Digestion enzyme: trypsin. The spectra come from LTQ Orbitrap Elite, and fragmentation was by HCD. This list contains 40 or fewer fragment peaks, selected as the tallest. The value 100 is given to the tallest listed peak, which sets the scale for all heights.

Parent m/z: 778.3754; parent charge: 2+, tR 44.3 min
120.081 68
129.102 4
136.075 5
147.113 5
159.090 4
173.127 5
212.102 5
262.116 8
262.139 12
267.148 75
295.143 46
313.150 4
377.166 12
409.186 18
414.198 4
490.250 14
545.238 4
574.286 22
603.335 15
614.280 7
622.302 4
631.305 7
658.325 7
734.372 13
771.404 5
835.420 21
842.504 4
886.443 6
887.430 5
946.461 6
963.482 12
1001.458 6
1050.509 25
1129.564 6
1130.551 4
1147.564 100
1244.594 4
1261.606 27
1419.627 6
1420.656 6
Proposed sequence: FFNPSQTMLLDDK [firm, 99%]
PTMs: none
Chemical formula: C70H106N16O22S
Mass error: -1.7 ppm
Share of listed intensity explained: 88%
Backbone bonds with an ion: 11 of 12
Observed mass: 1554.736 Da
Order not shown by the fragments: none
Peak assignments: 120.081 F immonium; 129.102 y1-H2O; 147.113 y1; 212.102 int. NP; 262.116 int. FN; 262.139 y2; 267.148 a2; 295.143 b2; 313.150 int. PSQ; 377.166 y3; 409.186 b3; 414.198 int. PSQT; 490.250 y4; 545.238 int. PSQTM; 574.286 y10 2+; 603.335 y5; 622.302 y11-H2O 2+; 631.305 y11 2+; 658.325 int. PSQTML; 734.372 y6; 835.420 y7; 946.461 y8-NH3; 963.482 y8; 1050.509 y9; 1147.564 y10; 1261.606 y11